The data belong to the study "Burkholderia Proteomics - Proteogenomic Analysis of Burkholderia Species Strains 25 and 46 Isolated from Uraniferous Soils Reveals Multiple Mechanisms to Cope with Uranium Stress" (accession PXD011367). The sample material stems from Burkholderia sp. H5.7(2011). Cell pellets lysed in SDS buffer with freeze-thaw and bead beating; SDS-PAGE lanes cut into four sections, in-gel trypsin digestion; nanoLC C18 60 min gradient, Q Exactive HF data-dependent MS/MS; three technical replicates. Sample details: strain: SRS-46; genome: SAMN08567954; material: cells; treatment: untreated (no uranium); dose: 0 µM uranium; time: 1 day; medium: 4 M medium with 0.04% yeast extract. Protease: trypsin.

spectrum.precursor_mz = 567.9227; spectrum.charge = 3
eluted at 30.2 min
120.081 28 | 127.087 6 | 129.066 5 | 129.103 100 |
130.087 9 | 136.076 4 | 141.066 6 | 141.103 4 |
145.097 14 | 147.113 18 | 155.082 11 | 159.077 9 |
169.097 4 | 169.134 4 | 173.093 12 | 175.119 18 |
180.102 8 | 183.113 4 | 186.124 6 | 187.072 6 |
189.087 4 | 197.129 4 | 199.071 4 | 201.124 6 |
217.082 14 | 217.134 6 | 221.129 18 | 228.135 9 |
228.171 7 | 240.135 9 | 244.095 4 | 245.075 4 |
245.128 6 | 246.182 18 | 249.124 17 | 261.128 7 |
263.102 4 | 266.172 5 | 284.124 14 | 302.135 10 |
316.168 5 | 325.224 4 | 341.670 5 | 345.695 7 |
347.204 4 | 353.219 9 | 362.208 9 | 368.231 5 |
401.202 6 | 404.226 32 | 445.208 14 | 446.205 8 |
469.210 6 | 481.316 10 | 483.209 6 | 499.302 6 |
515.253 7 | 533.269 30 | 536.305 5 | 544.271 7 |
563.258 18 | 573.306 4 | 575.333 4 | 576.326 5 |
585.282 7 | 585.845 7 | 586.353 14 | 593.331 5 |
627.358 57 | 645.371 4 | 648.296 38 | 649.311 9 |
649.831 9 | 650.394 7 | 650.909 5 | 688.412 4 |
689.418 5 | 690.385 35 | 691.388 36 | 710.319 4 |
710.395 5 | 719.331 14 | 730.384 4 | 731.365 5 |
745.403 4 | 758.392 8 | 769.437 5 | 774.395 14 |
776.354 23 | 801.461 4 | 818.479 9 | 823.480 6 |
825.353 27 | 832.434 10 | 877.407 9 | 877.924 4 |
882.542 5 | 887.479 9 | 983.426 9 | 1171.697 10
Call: GSRFDFDTGADEGTAR
Probability: 0.99
Could also be: n/a
Modifications: none
Elemental formula: C70H104N22O28
Share of listed intensity explained: 24%
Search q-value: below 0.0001
Observed mass: 1700.746 Da
Peak labels: imm. F at 120.08 | y1 at 175.12 | int. GAD at 244.10 | y3 at 347.20 | y4 at 404.23 | b9-H2O++ at 483.21 | y5-H2O at 515.25 | y5 at 533.27 | b5 at 563.26 | y6 at 648.30 | y7 at 719.33 | y8 at 776.35 | b7 at 825.35 | y9 at 877.41 | b9 at 983.43